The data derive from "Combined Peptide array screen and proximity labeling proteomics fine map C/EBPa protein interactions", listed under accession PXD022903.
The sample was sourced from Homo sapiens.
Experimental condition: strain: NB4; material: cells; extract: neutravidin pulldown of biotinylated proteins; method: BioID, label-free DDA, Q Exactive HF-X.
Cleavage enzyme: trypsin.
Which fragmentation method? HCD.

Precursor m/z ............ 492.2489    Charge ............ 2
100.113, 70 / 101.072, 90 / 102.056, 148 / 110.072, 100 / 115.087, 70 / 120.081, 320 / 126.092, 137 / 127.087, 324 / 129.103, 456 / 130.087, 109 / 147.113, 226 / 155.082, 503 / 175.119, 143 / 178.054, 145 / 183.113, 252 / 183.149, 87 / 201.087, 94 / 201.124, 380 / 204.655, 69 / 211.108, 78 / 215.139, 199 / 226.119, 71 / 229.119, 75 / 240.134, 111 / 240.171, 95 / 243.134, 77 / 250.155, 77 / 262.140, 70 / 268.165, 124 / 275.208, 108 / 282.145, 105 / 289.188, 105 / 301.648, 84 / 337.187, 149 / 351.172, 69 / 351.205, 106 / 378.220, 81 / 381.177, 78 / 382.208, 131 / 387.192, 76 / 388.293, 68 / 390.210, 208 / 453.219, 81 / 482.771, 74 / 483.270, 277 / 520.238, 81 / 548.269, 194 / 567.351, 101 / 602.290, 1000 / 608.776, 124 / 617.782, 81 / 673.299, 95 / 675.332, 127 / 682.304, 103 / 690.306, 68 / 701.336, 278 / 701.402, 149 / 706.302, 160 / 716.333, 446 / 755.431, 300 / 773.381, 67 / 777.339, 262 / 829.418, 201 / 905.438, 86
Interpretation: GPLNPDSQR - 99%
Molecular formula: C40H66N14O15; Monoisotopic mass: 982.4832 Da; Precursor error: +0.0 ppm; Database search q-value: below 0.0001; Protein's organism: Homo sapiens; Neutral mass: 982.483 Da
Peak identities: 175.119 is y1 | 390.210 is y3 | 602.290 is y5 | 301.648 is y5++ | 716.333 is y6 | 829.418 is y7 | 155.082 is b2 | 268.165 is b3 | 382.208 is b4 | 250.155 is b3-H2O | 127.087 is a2 | 240.171 is a3 | 101.072 is imm(Q)
Probable second peptide in the scan: LEEAEKAADESER (3+, m/z 492.90): 243.134 is b2 | 520.238 is y4 | 706.302 is y6 | 777.339 is y7 | 905.438 is y8